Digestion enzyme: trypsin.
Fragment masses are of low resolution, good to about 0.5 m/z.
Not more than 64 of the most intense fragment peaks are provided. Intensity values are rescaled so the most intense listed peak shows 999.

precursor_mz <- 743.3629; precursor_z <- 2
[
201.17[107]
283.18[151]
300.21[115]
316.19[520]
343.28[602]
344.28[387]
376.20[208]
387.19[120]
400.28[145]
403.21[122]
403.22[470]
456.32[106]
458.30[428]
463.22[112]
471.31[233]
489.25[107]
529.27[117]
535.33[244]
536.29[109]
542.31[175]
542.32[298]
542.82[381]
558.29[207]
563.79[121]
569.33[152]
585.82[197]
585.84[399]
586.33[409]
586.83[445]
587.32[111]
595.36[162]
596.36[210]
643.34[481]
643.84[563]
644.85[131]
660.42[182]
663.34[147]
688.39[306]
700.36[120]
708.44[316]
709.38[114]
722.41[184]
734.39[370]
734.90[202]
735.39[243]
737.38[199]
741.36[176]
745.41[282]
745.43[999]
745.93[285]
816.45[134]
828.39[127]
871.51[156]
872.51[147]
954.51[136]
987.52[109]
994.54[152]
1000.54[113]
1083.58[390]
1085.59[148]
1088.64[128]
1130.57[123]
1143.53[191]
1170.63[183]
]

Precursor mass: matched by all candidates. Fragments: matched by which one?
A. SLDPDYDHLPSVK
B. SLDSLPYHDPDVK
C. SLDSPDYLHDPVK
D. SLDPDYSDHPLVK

SLDSPDYLHDPVK, labeled C.

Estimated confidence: secure
Peak identities: 201.17 [b2]; 316.19 [b3]; 343.28 [y3]; 403.22 [b4]; 458.30 [y4]; 542.32 [y9^2]; 585.84 [y10^2]; 595.36 [y5]; 643.34 [y11^2]; 708.44 [y6]; 709.38 [y6 M+1]; 734.39 [parent-H2O^2]; 871.51 [y7]; 1000.54 [a9]; 1083.58 [y9]; 1143.53 [b10]; 1170.63 [y10]